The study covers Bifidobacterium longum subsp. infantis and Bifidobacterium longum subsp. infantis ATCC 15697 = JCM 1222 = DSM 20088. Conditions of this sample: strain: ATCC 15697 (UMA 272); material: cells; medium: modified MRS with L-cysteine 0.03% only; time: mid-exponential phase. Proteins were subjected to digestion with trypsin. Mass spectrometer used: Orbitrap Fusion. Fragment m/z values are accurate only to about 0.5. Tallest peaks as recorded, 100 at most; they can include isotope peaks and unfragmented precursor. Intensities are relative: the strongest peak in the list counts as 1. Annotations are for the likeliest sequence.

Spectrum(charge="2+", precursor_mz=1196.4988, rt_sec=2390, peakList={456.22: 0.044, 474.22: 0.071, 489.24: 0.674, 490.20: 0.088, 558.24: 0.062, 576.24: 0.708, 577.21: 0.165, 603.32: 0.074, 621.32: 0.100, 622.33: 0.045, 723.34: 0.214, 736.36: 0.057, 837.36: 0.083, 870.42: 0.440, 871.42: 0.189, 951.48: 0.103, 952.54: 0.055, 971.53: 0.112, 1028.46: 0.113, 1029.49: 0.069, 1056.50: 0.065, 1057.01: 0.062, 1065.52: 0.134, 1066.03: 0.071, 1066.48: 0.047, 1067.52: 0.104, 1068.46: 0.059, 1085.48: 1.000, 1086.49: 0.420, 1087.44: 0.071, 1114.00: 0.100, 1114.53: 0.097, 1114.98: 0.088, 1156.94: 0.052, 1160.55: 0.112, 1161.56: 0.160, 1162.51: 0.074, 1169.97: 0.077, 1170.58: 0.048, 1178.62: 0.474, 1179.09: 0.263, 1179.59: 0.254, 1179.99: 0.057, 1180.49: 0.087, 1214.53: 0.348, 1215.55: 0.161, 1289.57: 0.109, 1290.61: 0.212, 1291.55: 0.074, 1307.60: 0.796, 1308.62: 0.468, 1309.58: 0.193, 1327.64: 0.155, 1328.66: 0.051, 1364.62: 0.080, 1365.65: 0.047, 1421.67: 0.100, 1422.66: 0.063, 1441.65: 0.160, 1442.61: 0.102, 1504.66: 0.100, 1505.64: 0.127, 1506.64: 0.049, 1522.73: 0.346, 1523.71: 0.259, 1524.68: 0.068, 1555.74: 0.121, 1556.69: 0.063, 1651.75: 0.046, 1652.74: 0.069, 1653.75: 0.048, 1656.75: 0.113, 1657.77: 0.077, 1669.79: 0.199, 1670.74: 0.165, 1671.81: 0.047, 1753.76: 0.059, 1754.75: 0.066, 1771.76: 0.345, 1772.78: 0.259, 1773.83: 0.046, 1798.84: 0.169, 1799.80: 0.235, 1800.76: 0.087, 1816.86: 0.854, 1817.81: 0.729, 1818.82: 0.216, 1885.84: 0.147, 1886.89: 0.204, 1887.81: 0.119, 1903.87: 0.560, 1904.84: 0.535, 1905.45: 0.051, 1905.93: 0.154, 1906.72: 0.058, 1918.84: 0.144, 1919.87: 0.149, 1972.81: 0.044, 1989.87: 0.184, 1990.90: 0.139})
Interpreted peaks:
y4 489.24
y5 +S 576.24
y6 +F 723.34
y7 +F 870.42
y8 +T 971.53
y9 +G 1028.46
y10 +G 1085.48
y11 +E 1214.53
y12 +L 1327.64
y13 +N 1441.65
y14 +N 1555.74
y15 +T 1656.75
y16 +D 1771.76
y17 +F 1918.84
y18 +A 1989.87
b5 474.22
b6 +F 621.32
b7 +D 736.36
b8 +T 837.36
b9 +N 951.48
b10 +N 1065.52
b11 +L 1178.62
b12 +E 1307.60
b13 +G 1364.62
b14 +G 1421.67
b15 +T 1522.73
b16 +F 1669.79
b17 +F 1816.86
b18 +S 1903.87
y5-H2O 558.24
y10-H2O 1067.52
y16-H2O 1753.76
b5-H2O 456.22
b6-H2O 603.32
b11-H2O 1160.55
b11-NH3 1161.56
b12-H2O 1289.57
b12-NH3 1290.61
b15-H2O 1504.66
b15-NH3 1505.64
b16-H2O 1651.75
b16-NH3 1652.74
b17-H2O 1798.84
b17-NH3 1799.80
b18-H2O 1885.84
b18-NH3 1886.89
y4 13C 490.20
y5 13C 577.21
b6 13C 622.33
y7 13C 871.42
b9 13C 952.54
y9 13C 1029.49
y10 13C 1086.49
b11-NH3 13C 1162.51
y11 13C 1215.55
b12-NH3 13C 1291.55
b12 13C 1308.62
y12 13C 1328.66
b13 13C 1365.65
b14 13C 1422.66
y13 13C 1442.61
b15-NH3 13C 1506.64
b15 13C 1523.71
y14 13C 1556.69
b16-NH3 13C 1653.75
y15 13C 1657.77
b16 13C 1670.74
y16 13C 1772.78
b17-NH3 13C 1800.76
b17 13C 1817.81
b18-NH3 13C 1887.81
b18 13C 1904.84
y17 13C 1919.87
y18 13C 1990.90
Putative peptide: SSPMAFDTNNLEGGTFFSPEDE
Est. probability: 99%
Modified residues: none
Monoisotopic mass: 2390.9849 Da
Error: -0.8 ppm
Intensity explained: 86%
Bond coverage: 15 of 21
Source protein: DNA-directed RNA polymerase subunit alpha (rpoA, Q8G3Z3)
Taxon: Bifidobacterium longum